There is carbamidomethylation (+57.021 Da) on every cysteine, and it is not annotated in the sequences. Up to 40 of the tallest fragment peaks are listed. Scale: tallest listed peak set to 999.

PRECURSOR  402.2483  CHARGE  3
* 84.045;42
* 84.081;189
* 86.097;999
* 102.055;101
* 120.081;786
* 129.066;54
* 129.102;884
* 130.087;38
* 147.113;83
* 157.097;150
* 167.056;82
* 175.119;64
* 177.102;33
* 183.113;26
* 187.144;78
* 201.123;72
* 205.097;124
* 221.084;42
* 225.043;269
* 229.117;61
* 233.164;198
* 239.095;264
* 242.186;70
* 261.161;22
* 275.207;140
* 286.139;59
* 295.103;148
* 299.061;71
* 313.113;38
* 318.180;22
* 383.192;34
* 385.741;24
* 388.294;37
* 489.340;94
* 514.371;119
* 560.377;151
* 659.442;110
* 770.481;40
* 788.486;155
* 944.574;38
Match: IFGVEVATLKK
Certainty: very strong, 99%
Mods: none; Elemental formula: C57H97N13O15; Calculated monoisotopic mass: 1203.7227 Da; Error: +0.3 ppm; Precursor neutral mass: 1203.723 Da
What each peak is: 84.045 is immonium E-H2O; 84.081 is immonium K-NH3; 86.097 is immonium L/I; 102.055 is immonium E; 120.081 is immonium F; 129.102 is y1-H2O; 130.087 is y1-NH3; 147.113 is y1; 157.097 is internal GV; 177.102 is internal FG-CO; 201.123 is internal VE-CO; 205.097 is internal FG; 229.117 is internal VE; 233.164 is a2; 242.186 is internal LK; 261.161 is b2; 275.207 is y2; 286.139 is internal GVE; 318.180 is b3; 385.741 is y7-H2O^2; 388.294 is y3; 489.340 is y4; 560.377 is y5; 659.442 is y6; 770.481 is y7-H2O; 788.486 is y7; 944.574 is y9

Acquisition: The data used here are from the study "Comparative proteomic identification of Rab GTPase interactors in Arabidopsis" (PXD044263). Sample species: Arabidopsis thaliana. Experimental condition: strain: Col-0; material: roots; treatment: naphthyl acetic acid; dose: 5 µM; time: 3 days after treatment (17 days growth); medium: 0.3x Murashige and Skoog, 1% sucrose, liquid; extract: anti-GFP co-immunoprecipitation of crosslinked microsomes. Proteolysis: trypsin. Source instrument: Q Exactive.